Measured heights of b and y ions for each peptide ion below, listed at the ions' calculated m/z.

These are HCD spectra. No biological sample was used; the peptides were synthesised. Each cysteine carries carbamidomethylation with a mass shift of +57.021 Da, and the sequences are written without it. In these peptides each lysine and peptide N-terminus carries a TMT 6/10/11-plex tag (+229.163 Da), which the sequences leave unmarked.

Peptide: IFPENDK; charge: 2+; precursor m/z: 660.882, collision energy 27
343.254 9999 b1,
376.276 8100 y1,
416.224 900 y5(2+),
489.758 1800 y6(2+),
490.323 7201 b2,
605.346 1000 y3,
716.418 500 b4,
734.388 200 y4,
830.461 200 b5,
831.441 3601 y5,
945.488 1300 b6,
978.509 2199 y6

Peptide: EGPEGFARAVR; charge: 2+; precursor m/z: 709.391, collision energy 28
175.119 9999 y1,
274.187 700 y2,
345.224 2400 y3,
359.213 7499 b1,
360.219 700 y6(2+),
388.730 800 y7(2+),
416.234 2400 b2,
501.326 300 y4,
501.778 400 y9(2+),
513.287 500 b3,
530.288 6899 y10(2+),
537.282 2700 b8(2+),
572.363 300 y5,
572.801 1000 b9(2+),
622.335 2400 b10(2+),
642.330 5200 b4,
699.351 2400 b5,
776.453 3401 y7,
846.419 3100 b6,
917.457 1899 b7,
1002.548 1000 y9,
1059.569 4099 y10,
1073.558 800 b8,
1144.595 800 b9

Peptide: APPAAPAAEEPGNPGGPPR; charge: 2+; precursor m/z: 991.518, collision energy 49
175.119 2666 y1,
272.172 1000 y2,
301.207 9999 b1,
369.224 2221 y3,
398.260 2888 b2,
426.246 1777 y4,
483.267 666 y5,
566.350 1555 b4,
580.320 6000 y6,
637.387 1333 b5,
694.363 555 y7,
751.385 333 y8,
805.477 333 b7,
848.437 8778 y9,
977.480 1333 y10,
1106.522 666 y11,
1177.560 1222 y12,
1248.597 778 y13,
1345.650 1333 y14,
1487.724 444 y16

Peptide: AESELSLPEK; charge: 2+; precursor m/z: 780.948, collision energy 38
301.207 1999 b1,
376.276 4299 y1,
430.250 2600 b2,
505.318 400 y2,
517.282 1200 b3,
602.371 9999 y3,
646.325 3899 b4,
715.455 1400 y4,
759.409 2400 b5,
802.487 1600 y5,
846.441 4599 b6,
915.571 800 y6,
959.525 2099 b7,
1044.614 200 y7,
1131.646 400 y8,
1185.620 300 b9,
1260.688 300 y9

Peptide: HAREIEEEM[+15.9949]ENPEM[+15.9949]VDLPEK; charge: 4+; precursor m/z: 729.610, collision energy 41
297.687 100 b3(2+),
301.689 3000 y3(2+),
358.231 200 y4(2+),
362.209 200 b4(2+),
367.229 300 b1,
376.276 3999 y1,
418.751 200 b5(2+),
438.266 100 b2,
457.557 100 b9(3+),
483.272 700 b6(2+),
505.318 2700 y2,
547.793 1300 b7(2+),
570.937 200 b12(3+),
602.371 9999 y3,
612.315 3100 b8(2+),
685.832 1600 b9(2+),
715.455 1300 y4,
723.410 100 b4,
750.354 1600 b10(2+),
807.375 4099 b11(2+),
830.482 700 y5,
836.494 100 b5,
855.901 100 b12(2+),
920.423 400 b13(2+),
929.551 300 y6,
965.537 300 b6,
1094.579 200 b7,
1223.622 300 b8

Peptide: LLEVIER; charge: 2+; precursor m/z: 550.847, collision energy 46
175.119 7597 y1,
304.162 800 y2,
343.254 3401 b1,
417.246 600 y3,
456.338 3000 b2,
516.314 1700 y4,
585.381 9999 b3,
645.357 500 y5,
684.449 2600 b4,
758.441 900 y6,
797.533 300 b5

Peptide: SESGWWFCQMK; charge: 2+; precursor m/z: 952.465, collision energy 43
317.202 5097 b1,
376.276 9398 y1,
446.245 6401 b2,
507.316 3798 y2,
533.277 4399 b3,
590.298 9999 b4,
635.375 1400 y3,
776.378 8998 b5,
795.405 3300 y4,
942.474 2300 y5,
962.457 3300 b6,
1109.525 1600 b7,
1128.553 1100 y6

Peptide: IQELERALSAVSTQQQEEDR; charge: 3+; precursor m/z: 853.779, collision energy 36
175.119 9999 y1,
290.146 2778 y2,
343.254 2778 b1,
419.188 1666 y3,
471.313 1111 b2,
499.795 2221 b6(2+),
535.314 555 b7(2+),
548.231 555 y4,
591.856 555 b8(2+),
600.355 2221 b3,
635.372 1111 b9(2+),
670.890 2221 b10(2+),
676.290 1111 y5,
713.440 1666 b4,
720.425 3332 b11(2+),
763.941 1666 b12(2+),
804.348 1111 y6,
814.464 1111 b13(2+),
842.482 1666 b5,
859.427 2221 y15(2+),
878.494 1666 b14(2+),
932.407 1111 y7,
942.523 2221 b15(2+),
980.490 2221 y17(2+),
1006.552 1111 b16(2+),
1033.454 1666 y8,
1045.011 555 y18(2+),
1071.074 1111 b17(2+),
1109.041 2778 y19(2+),
1120.487 3889 y9,
1135.595 1666 b18(2+),
1193.108 5000 b19(2+),
1219.555 1666 y10,
1290.592 1111 y11,
1377.624 1666 y12,
1490.708 555 y13,
1561.745 1111 y14

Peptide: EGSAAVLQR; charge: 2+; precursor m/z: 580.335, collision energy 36
175.119 5400 y1,
303.178 500 y2,
359.213 1400 b1,
503.266 1100 b3,
515.330 400 y4,
574.303 3100 b4,
586.367 500 y5,
645.341 9999 b5,
657.404 800 y6,
744.409 8998 b6,
801.458 3798 y8,
857.493 3100 b7

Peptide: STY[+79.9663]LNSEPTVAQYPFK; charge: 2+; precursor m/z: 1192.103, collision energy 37
317.202 1300 b1,
376.276 3899 y1,
418.250 1200 b2,
523.344 600 y2,
620.397 9999 y3,
661.280 1200 b3,
774.364 900 b4,
783.460 2500 y4,
888.407 1500 b5,
911.519 800 y5,
975.439 500 b6,
982.556 1400 y6,
1081.624 300 y7,
1104.481 2300 b7,
1182.672 100 y8,
1279.725 1200 y9,
1302.582 100 b9,
1401.650 100 b10,
1408.767 100 y10,
1472.687 300 b11,
1495.799 200 y11,
1600.746 200 b12,
1609.842 100 y12,
1763.809 100 b13